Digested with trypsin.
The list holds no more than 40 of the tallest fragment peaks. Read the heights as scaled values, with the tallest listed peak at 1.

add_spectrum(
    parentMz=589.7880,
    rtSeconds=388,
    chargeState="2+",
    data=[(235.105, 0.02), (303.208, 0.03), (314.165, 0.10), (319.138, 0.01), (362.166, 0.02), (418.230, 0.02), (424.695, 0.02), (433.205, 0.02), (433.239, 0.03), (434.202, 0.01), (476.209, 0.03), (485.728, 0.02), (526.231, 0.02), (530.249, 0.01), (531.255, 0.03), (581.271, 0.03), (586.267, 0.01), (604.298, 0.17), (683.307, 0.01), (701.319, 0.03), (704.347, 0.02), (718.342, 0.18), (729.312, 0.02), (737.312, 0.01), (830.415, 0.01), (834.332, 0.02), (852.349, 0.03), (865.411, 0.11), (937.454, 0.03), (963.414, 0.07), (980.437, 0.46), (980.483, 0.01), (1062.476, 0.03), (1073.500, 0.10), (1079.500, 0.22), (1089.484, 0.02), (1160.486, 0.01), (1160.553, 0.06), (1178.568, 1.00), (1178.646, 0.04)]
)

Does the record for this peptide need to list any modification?
Nope.

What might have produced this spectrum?
VVDFNGEDRK [near certain, 99%]

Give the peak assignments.
y2 303.208, y3 418.230, y5 604.298, y6 718.342, y7 865.411, y7^2 433.205, y8 980.437, y9 1079.500, b3 314.165, y4-NH3 530.249, y6-NH3 701.319, y7-NH3^2 424.695, y8-NH3 963.414, y9-NH3 1062.476, y9-H2O^2 531.255, prec-NH3^2 581.271, prec 1178.568, int. FNG 319.138, int. VDF 362.166, int. VDFN 476.209

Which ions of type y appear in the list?
y2, y3, y5, y6, y7, y8 and y9.